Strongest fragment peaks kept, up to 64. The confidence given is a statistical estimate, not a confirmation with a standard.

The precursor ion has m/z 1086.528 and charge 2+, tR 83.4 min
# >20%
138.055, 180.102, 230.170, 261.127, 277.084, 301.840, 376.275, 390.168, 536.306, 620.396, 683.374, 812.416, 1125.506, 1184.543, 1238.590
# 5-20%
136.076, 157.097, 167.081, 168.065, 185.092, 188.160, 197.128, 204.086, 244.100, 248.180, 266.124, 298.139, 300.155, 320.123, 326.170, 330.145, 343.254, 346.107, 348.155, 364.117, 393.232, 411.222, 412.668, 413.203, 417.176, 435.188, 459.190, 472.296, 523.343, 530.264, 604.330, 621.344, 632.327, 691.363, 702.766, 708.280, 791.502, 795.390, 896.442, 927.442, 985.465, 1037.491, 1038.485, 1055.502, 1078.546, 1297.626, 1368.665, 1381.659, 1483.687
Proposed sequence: LM(+15.99)ESVLDALEQDEFC(+57.02)K(+229.16) (confident, 99%)
Modifications: oxidation on M2, carbamidomethylation on C15 and a TMT 6/10/11-plex tag on K16
Calculated mass: 2171.0329 Da
Cleavages seen: 12 of 15
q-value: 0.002
Source protein: Hemocyanin type 1 (A0A7R6RYX0)
Protein positions: 172-187
Interpreted peaks: 376.275 [y1] | 536.306 [y2] | 683.374 [y3] | 812.416 [y4] | 927.442 [y5] | 1055.502 [y6] | 1184.543 [y7] | 1297.626 [y8] | 1368.665 [y9] | 1483.687 [y10] | 261.127 [b2] | 390.168 [b3] | 795.390 [y4-NH3] | 1037.491 [y6-H2O] | 197.128 [b2-CH4SO] | 326.170 [b3-CH4SO] | 413.203 [b4-CH4SO] | 459.190 [b4-H2O] | 300.155 [internal LDA] | 346.107 [internal M(+15.99)ES-H2O] | 364.117 [internal M(+15.99)ES] | 230.170 [intact tag] | 1038.485 [y6-H2O iso1]

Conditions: The sample was sourced from Haliotis discus hannai. Recorded for this sample: run type: fraction series; material: cerebral ganglion; time of day: 00:00 (group D) and 12:00 (group L) mixed in TMT set. Peptides were produced with trypsin as the protease. Run on LTQ FT, fragmented with HCD.